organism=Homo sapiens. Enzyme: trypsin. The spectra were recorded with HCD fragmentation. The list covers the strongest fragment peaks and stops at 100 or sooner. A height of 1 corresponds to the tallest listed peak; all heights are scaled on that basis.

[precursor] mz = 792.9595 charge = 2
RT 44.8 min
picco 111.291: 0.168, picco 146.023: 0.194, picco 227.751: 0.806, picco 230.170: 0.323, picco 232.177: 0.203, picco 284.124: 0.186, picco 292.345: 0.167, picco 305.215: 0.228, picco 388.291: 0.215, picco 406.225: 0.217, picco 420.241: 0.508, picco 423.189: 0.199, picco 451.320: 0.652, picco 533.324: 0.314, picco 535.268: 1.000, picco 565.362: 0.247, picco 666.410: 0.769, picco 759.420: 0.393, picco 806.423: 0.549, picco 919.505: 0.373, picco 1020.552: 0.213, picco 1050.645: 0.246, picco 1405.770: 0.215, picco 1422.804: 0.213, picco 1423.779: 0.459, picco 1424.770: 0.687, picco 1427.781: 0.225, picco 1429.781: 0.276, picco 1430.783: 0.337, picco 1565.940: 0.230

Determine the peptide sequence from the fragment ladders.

The neutral mass is 1583.904 Da for the 2+ precursor at m/z 792.9595.

Here is the y series, read from the C-terminus and starting from water plus a proton (19.018):
y1 451.320: +432.302 = K(+304.21)
y2 565.362: +114.042 = N
y3 666.410: +101.048 = T
y(n) 1050.645: +384.235 = an open gap
Going from the last y ion to the whole peptide (MH+): 534.27 = tentatively D + D, after taking off the terminal +304.21

Here is the b series, read from the N-terminus and starting from a proton (1.007):
b1 420.241: +419.234 = D with the terminal +304.21
b2 535.268: +115.027 = D
b(n) 806.423: +271.155 = an open gap
b(n) 919.505: +113.082 = L/I
b(n) 1020.552: +101.047 = T
From: last b ion; to: whole peptide (MH+ - H2O); difference: 546.35 = a gap, perhaps K(+304.21) + N

Result: (tmtpro)-DD<271.155>LTNK(tmtpro), incomplete where a mass is shown. Mass does not tell L from I, so L stands for either.

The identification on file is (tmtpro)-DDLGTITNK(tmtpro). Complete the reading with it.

Gap 271.155 -> LGT (271.153)
Total: 1583.902 Da calculated, 1583.904 Da from the precursor.

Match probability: 99%
Fragment matches: 535.27: b2, 666.41: y3, 451.32: y1, 806.42: b5, 420.24: b1, 919.51: b6, 565.36: y2, 1050.65: y7, 305.22: tag ion, 1020.55: b7